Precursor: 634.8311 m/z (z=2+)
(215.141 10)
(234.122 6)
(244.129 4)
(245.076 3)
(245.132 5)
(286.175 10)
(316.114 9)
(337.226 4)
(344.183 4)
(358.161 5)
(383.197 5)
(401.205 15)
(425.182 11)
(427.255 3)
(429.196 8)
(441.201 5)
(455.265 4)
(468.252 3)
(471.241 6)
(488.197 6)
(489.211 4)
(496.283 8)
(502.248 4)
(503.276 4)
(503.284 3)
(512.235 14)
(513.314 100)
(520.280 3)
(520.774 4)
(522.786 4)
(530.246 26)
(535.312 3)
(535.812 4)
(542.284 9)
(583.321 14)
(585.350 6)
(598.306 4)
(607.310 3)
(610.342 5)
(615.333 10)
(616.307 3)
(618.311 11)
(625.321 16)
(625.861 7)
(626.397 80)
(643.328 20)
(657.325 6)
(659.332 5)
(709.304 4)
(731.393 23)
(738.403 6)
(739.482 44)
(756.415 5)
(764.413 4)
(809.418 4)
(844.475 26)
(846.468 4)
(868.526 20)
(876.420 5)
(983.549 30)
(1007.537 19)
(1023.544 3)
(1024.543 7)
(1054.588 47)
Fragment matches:
503.284 y4
618.311 y5 +D
731.393 y6 +L
844.475 y7 +I
1007.537 y8 +Y
425.182 b3 +NFY
244.129 y2-NH3
234.122 a2
Peptide call: NFYILDEINK, 0.90
Mods: none | Molecular formula: C59H89N13O18 | Monoisotopic mass: 1267.6449 Da | Error: +2.2 ppm | Matched intensity: 14% | Backbone bonds with an ion: 5 of 9 | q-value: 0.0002 | Neutral mass: 1267.648 Da | Order taken from the database: N1-F2, E7-K10
Probable co-eluting peptide: TLADEILPQLR (2+, m/z 634.86): b2 215.141, b3 286.175, b4 401.205, y4 513.314, b5 530.246, y5 626.397, b6 643.328, y6 739.482, b7 756.415, y7 868.526, y8 983.549, y9 1054.588

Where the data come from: Taxonomy: Phocaeicola dorei CL02T00C15. Recorded for this sample: strain: CL02T00C15; medium: SAB+ broth. Digestion of the proteins employed trypsin. Measurements were performed with timsTOF Pro as the instrument.